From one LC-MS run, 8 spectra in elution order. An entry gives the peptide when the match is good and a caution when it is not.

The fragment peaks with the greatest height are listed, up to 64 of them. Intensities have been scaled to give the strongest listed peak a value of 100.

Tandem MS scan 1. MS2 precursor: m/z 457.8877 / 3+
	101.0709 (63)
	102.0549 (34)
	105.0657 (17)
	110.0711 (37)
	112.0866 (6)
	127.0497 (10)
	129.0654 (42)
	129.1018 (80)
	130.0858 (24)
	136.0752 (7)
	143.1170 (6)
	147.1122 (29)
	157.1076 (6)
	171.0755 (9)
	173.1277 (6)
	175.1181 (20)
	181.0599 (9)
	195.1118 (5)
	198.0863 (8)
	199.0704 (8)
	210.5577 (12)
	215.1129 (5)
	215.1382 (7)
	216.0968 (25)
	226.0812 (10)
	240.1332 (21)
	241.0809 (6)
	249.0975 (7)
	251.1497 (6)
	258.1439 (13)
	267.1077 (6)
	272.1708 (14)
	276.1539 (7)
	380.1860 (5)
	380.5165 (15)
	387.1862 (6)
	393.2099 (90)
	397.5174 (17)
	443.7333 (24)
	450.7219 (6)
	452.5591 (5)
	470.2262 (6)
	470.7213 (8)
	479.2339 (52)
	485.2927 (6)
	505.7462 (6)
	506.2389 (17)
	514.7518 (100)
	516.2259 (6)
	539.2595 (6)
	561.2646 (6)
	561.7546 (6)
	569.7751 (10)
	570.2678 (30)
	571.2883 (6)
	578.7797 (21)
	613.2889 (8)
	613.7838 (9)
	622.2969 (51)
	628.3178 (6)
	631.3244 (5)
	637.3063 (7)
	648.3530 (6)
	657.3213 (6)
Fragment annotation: 101.0709 = a2, 110.0711 = immonium H, 112.0866 = immonium R-NH3, 129.0654 = b2, 136.0752 = y2-NH3^2+, 157.1076 = y1-H2O, 175.1181 = y1, 198.0863 = b3-H2O, 216.0968 = b3, 251.1497 = y4^2+, 393.2099 = y6^2+, 450.7219 = y7^2+, 470.2262 = y8-H2O^2+, 470.7213 = y8-NH3^2+, 479.2339 = y8^2+, 505.7462 = y9-H2O^2+, 506.2389 = y9-NH3^2+, 514.7518 = y9^2+, 569.7751 = y10-H2O^2+, 570.2678 = y10-NH3^2+, 578.7797 = y10^2+, 613.2889 = y11-H2O^2+, 613.7838 = y11-NH3^2+, 622.2969 = y11^2+, 631.3244 = y5-NH3, 648.3530 = y5
Proposed sequence: GASQAGDHFGRP[+15.9949]R (prob. 0.30); alternatively GASQAGDH[+15.9949]FGRPR (prob. 0.25)
Observed mass: 1370.641 Da

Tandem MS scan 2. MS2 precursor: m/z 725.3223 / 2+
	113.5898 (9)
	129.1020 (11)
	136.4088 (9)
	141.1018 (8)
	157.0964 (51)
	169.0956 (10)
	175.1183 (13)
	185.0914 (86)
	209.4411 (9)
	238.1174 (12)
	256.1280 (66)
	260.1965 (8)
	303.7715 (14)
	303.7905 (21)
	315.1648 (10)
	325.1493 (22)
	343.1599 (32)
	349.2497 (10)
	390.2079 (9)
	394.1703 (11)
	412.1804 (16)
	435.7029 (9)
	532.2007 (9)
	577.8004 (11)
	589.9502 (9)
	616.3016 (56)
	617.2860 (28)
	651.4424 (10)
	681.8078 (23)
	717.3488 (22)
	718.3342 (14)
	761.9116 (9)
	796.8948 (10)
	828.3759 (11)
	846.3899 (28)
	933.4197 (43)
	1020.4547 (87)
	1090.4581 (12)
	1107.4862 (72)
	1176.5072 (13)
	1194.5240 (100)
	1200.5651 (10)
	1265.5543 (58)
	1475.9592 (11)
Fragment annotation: 141.1018 = int(PA-CO), 157.0964 = a2, 169.0956 = int(PA), 175.1183 = y1, 185.0914 = b2, 238.1174 = b3-H2O, 256.1280 = b3, 315.1648 = a4, 325.1493 = b4-H2O, 343.1599 = b4, 390.2079 = y3, 412.1804 = b5-H2O, 616.3016 = y5, 681.8078 = y13^2+, 717.3488 = y6, 828.3759 = y7-H2O, 846.3899 = y7, 933.4197 = y8, 1020.4547 = y9, 1090.4581 = y10-NH3, 1107.4862 = y10, 1176.5072 = y11-H2O, 1194.5240 = y11, 1265.5543 = y12
Proposed sequence: SPASSSSQ[+0.9840]TPEQSR (prob. 0.95)
Observed mass: 1448.630 Da

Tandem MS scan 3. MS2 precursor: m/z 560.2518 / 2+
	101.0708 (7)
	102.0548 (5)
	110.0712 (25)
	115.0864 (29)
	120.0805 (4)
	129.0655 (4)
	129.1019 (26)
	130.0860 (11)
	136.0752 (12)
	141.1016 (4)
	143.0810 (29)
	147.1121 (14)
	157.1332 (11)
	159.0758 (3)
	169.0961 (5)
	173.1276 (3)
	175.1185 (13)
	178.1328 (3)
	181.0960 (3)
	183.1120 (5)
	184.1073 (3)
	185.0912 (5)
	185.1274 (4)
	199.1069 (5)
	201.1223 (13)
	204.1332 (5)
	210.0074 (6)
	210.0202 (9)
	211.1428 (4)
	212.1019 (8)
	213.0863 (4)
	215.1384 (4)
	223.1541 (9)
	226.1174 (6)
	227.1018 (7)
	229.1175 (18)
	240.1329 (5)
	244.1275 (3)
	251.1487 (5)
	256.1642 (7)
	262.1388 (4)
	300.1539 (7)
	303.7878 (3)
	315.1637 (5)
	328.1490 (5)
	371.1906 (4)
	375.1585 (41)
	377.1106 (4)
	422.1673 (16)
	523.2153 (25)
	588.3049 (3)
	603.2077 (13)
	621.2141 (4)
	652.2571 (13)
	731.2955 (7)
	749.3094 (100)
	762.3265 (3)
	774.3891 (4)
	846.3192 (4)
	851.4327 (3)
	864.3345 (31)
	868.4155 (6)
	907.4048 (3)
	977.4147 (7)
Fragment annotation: 102.0548 = immonium E, 115.0864 = a2, 129.1019 = y1-H2O, 130.0860 = y1-NH3, 143.0810 = b2, 147.1121 = y1, 157.1332 = int(AI-CO), 185.0912 = int(DP-CO), 185.1274 = int(AI), 199.1069 = int(PE-CO), 201.1223 = int(ID-CO), 213.0863 = int(DP), 227.1018 = int(PE), 229.1175 = int(ID), 244.1275 = y2-H2O, 256.1642 = b3, 262.1388 = y2, 300.1539 = int(AID), 328.1490 = int(PET), 371.1906 = b4, 375.1585 = y6^2+, 377.1106 = int(TC[+57.0215]D), 422.1673 = y3, 523.2153 = y4, 603.2077 = int(PETC[+57.0215]D), 652.2571 = y5, 731.2955 = y6-H2O, 749.3094 = y6, 846.3192 = y7-H2O, 864.3345 = y7, 977.4147 = y8
Proposed sequence: AAIDPETC[+57.0215]DK (prob. 0.99)
Observed mass: 1118.489 Da

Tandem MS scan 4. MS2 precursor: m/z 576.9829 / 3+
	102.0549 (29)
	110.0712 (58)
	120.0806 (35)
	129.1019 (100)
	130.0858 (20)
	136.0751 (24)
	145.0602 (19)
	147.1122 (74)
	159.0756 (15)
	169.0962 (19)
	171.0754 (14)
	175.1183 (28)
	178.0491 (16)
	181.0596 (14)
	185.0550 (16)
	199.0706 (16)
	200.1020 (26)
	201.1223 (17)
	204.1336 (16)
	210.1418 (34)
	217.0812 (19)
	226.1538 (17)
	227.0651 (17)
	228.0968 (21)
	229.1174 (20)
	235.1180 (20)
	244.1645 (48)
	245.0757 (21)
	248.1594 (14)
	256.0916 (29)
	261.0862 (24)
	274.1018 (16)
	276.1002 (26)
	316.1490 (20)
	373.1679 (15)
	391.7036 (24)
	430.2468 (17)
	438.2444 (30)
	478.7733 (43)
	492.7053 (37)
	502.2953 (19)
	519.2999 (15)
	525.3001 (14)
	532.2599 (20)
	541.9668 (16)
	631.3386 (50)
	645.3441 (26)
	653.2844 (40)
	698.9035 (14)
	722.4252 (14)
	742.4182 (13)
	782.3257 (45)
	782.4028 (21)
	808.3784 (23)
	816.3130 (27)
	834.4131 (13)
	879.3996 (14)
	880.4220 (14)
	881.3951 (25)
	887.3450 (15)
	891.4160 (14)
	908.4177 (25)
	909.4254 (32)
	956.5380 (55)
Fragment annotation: 110.0712 = immonium H, 129.1019 = y1-H2O, 130.0858 = y1-NH3, 145.0602 = b2, 147.1122 = y1, 204.1336 = y2, 228.0968 = b3-H2O, 316.1490 = int(SDI), 430.2468 = y7^2+, 438.2444 = y4, 478.7733 = y8^2+, 519.2999 = int(PHK[+57.0215]V), 698.9035 = y12^2+, 722.4252 = y6, 742.4182 = y13^2+, 956.5380 = y8
Proposed sequence: SGTSDIVLPHK[+57.0215]VPHGK (prob. 0.70)
Observed mass: 1727.927 Da

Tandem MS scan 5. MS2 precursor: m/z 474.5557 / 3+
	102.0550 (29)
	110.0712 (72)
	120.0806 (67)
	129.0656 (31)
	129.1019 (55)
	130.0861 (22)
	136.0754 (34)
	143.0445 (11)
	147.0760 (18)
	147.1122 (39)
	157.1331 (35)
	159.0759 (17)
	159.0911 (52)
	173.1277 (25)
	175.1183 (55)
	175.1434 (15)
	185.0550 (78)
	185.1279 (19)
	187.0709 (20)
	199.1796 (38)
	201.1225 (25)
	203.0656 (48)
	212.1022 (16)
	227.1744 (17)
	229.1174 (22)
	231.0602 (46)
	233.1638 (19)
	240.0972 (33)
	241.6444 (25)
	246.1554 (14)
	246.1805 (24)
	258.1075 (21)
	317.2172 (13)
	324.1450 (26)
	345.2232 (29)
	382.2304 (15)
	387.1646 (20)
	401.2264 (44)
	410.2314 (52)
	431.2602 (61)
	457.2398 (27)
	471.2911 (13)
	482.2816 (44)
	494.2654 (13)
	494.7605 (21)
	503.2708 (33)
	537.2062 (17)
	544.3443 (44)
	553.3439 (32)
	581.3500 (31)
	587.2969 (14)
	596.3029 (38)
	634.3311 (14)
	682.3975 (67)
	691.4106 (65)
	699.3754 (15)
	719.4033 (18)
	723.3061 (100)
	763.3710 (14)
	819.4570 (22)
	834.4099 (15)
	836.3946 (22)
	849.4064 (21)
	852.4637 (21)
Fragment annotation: 102.0550 = immonium E, 110.0712 = immonium H, 159.0911 = immonium W, 175.1183 = y1, 203.0656 = a2, 231.0602 = b2, 241.6444 = y4^2+, 246.1554 = y2, 345.2232 = y3, 401.2264 = y7-H2O^2+, 410.2314 = y7^2+, 482.2816 = y4, 494.2654 = y8-H2O^2+, 494.7605 = y8-NH3^2+, 503.2708 = y8^2+, 581.3500 = y5, 587.2969 = y10-H2O^2+, 596.3029 = y10^2+, 682.3975 = y6, 819.4570 = y7
Proposed sequence: DDGEWHTVHVAR (prob. 0.99)
Observed mass: 1420.645 Da

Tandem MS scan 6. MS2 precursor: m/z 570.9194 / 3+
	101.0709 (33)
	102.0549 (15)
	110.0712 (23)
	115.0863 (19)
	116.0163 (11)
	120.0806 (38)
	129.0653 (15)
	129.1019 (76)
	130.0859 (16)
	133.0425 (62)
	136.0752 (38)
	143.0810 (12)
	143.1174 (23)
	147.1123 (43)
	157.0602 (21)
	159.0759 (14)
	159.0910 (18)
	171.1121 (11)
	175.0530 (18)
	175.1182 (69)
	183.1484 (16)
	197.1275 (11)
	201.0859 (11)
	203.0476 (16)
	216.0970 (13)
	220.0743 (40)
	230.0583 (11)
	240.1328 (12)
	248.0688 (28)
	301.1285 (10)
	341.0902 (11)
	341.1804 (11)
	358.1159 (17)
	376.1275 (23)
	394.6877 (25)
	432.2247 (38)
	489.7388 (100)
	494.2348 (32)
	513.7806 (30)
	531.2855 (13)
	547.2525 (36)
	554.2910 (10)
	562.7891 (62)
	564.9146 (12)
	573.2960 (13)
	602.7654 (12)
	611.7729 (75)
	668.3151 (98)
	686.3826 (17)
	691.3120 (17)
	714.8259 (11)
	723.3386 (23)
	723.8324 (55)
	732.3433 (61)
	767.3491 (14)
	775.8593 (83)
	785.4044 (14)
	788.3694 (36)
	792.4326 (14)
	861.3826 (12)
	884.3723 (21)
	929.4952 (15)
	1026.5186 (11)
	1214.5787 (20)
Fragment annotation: 101.0709 = immonium Q, 102.0549 = immonium E, 120.0806 = immonium F, 133.0425 = a1, 175.1182 = y1, 216.0970 = int(SQ), 220.0743 = a2, 230.0583 = b2-H2O, 248.0688 = b2, 358.1159 = b3-H2O, 376.1275 = b3, 432.2247 = y7^2+, 489.7388 = y8^2+, 494.2348 = y4, 547.2525 = y9^2+, 564.9146 = precursor-H2O^3+, 602.7654 = y10-H2O^2+, 611.7729 = y10^2+, 668.3151 = y11^2+, 723.3386 = y12-H2O^2+, 723.8324 = y12-NH3^2+, 732.3433 = y12^2+, 767.3491 = y13-NH3^2+, 775.8593 = y13^2+
Proposed sequence: C[+57.0215]SQLEDDRNVGFDR (prob. 0.99)
Observed mass: 1709.736 Da

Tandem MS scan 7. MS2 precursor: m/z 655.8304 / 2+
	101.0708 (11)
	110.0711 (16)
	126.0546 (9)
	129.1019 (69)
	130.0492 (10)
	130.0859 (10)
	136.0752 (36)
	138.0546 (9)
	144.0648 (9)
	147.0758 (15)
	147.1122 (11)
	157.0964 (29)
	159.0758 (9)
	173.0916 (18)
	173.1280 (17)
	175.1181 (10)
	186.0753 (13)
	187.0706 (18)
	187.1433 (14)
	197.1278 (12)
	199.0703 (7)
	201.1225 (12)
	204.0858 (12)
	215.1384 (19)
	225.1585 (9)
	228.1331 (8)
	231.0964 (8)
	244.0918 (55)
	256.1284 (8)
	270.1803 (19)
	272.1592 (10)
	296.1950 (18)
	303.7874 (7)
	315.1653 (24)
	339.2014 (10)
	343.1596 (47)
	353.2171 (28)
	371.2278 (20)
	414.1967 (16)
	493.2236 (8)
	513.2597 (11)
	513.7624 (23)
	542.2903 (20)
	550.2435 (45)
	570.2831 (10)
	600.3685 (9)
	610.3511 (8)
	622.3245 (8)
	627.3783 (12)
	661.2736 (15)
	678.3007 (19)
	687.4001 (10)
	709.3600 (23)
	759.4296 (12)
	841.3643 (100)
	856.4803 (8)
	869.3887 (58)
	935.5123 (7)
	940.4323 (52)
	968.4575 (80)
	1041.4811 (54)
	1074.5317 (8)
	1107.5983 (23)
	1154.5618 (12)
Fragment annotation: 101.0708 = immonium Q, 129.1019 = a2, 130.0859 = y1-NH3, 136.0752 = immonium Y, 147.1122 = y1, 157.0964 = b2, 270.1803 = b3, 353.2171 = b4-H2O, 371.2278 = b4, 493.2236 = y5, 550.2435 = y6, 661.2736 = y7-NH3, 678.3007 = y7, 841.3643 = y8, 940.4323 = y9, 1041.4811 = y10, 1154.5618 = y11
Proposed sequence: GVLTVYQGGSSDK (prob. 0.99)
Observed mass: 1309.646 Da

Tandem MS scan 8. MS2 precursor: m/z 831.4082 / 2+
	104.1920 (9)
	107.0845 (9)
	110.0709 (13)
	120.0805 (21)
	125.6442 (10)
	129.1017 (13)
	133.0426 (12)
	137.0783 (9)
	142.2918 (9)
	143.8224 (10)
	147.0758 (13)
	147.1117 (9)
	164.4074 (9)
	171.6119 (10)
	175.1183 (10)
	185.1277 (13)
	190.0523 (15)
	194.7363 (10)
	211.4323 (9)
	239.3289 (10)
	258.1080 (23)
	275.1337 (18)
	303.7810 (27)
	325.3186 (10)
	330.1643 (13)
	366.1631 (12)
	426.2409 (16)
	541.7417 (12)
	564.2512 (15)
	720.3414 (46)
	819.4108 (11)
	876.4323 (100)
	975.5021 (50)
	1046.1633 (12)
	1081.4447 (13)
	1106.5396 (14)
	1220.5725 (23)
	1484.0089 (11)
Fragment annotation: 133.0426 = immonium C(cam), 175.1183 = y1, 185.1277 = b2, 258.1080 = int(EQ), 564.2512 = y5, 720.3414 = y7, 819.4108 = y8, 876.4323 = y9, 975.5021 = y10, 1106.5396 = y11, 1220.5725 = y12
Proposed sequence: IAEQNMVGVGVGC[+57.0215]ATR (prob. 0.99)
Observed mass: 1660.802 Da

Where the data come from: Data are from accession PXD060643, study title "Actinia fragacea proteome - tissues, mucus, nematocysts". Sampled organism(s): Actinia fragacea. Sample conditions: extract: SDT buffer protein extract, trypsin digest. Digestion: trypsin. Mass spectrometer: Q Exactive HF. Fragmentation method: HCD.